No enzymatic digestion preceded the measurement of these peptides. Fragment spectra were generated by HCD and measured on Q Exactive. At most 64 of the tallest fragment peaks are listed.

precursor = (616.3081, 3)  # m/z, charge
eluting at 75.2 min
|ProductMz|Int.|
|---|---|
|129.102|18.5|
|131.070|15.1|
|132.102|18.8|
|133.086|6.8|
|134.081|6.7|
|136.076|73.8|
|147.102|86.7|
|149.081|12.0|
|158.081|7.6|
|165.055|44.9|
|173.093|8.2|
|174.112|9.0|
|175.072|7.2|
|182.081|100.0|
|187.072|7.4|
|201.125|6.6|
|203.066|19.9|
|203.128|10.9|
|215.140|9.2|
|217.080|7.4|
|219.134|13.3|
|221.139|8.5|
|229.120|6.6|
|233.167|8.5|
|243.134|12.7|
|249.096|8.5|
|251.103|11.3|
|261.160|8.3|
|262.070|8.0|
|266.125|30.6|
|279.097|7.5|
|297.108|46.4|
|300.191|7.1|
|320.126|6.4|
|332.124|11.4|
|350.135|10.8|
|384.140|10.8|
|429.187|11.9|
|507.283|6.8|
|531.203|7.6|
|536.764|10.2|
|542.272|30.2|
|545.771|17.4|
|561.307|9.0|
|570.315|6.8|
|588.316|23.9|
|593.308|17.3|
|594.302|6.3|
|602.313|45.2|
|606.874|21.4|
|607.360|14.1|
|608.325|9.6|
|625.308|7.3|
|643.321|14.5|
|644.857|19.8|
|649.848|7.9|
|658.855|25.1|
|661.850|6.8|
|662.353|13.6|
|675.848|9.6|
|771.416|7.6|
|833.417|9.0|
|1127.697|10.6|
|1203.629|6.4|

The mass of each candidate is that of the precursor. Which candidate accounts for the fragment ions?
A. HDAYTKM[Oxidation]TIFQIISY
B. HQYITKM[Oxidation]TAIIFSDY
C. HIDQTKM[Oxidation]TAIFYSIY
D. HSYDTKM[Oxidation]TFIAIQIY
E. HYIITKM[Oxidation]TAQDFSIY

(B)
Per candidate, the matched b and y ions number 2 for A, 14 for B, 2 for C, 2 for D and 4 for E.

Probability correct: 0.99
Matched peaks: Y immonium = 136.076, TA internal = 173.093, SD-CO internal = 175.072, y1 = 182.081, SD internal = 203.066, IT internal = 215.140, b2-NH3 = 249.096, IF internal = 261.160, b2 = 266.125, y2-H2O = 279.097, y2 = 297.108, M[Oxidation]TA internal = 320.126, FSD-H2O internal = 332.124, FSD internal = 350.135, y3 = 384.140, b3 = 429.187, y4 = 531.203, b9-H2O 2+ = 536.764, b4 = 542.272, b9 2+ = 545.771, b10-H2O 2+ = 593.308, b10 2+ = 602.313, b5-H2O = 625.308, b5 = 643.321, b11-H2O 2+ = 649.848, b11 2+ = 658.855, b6 = 771.416, b14 2+ = 833.417, b10 = 1203.629